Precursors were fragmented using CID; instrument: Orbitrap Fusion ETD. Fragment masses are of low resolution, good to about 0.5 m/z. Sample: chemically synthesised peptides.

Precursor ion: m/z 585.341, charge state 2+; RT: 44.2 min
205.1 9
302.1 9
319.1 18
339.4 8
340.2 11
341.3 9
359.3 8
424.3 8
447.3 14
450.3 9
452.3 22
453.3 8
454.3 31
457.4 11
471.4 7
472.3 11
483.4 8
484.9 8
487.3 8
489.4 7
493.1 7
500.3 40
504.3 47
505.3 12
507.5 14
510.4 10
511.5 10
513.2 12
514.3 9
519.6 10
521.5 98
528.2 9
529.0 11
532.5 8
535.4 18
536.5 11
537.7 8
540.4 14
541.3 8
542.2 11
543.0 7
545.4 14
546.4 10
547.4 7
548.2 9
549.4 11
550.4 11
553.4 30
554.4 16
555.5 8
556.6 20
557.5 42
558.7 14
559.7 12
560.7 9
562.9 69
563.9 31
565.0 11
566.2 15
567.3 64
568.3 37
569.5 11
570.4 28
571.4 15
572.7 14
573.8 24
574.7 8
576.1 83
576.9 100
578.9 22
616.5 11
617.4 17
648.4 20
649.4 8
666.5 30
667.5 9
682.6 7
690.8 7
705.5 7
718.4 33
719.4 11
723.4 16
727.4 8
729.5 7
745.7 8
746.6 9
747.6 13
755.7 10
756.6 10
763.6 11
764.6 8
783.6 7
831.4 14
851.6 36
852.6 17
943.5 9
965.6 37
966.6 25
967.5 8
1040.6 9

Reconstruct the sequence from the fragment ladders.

Given a precursor m/z of 585.341 and a charge of 2+, the neutral mass equals 1168.667 Da.

y-ion ladder, read starting at the C-terminus, from H2O plus a proton (19.018):
y1 205.1: +186.1 = W
y2 319.1: +114.0 = N
y3 447.3: +128.2 = K/Q
y4 504.3: +57.0 = G
y5 617.4: +113.1 = L/I
y6 718.4: +101.0 = T
y7 831.4: +113.0 = L/I
Last y -> MH+ (whole peptide): 338.3 = an open gap

Start at 1.007 (a proton) and follow the b series from the N-terminus:
b ion 339.4: +338.4 = an open gap
b ion 452.3: +112.9 = L/I
b ion 553.4: +101.1 = T
b ion 666.5: +113.1 = L/I
b ion 723.4: +56.9 = G
b ion 851.6: +128.2 = K/Q
b ion 965.6: +114.0 = N
From the last b ion to the whole peptide (MH+, less water): 186.1 = W

So far the sequence reads <338.4>LTLG(K/Q)NW, with masses in place of the unread parts. L stands for leucine or isoleucine, which have the same mass.

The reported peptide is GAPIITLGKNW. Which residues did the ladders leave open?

338.4: GAPI, 338.195 by calculation
Total: 1168.660 Da calculated, 1168.667 Da from the precursor.

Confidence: 99%
Peak assignments:
m/z 205.1: y1
m/z 302.1: y2-NH3
m/z 319.1: y2
m/z 339.4: b4
m/z 424.3: a5
m/z 447.3: y3
m/z 452.3: b5
m/z 453.3: b5 isotope
m/z 483.4: b10(2+)
m/z 504.3: y4
m/z 505.3: y4 isotope
m/z 521.5: y9(2+)
m/z 535.4: b6-H2O
m/z 553.4: b6
m/z 576.1: p-H2O(2+)
m/z 617.4: y5
m/z 648.4: b7-H2O
m/z 649.4: b7-H2O isotope
m/z 666.5: b7
m/z 667.5: b7 isotope
m/z 705.5: b8-H2O
m/z 718.4: y6
m/z 719.4: y6 isotope
m/z 723.4: b8
m/z 831.4: y7
m/z 851.6: b9
m/z 852.6: b9 isotope
m/z 965.6: b10
m/z 966.6: b10 isotope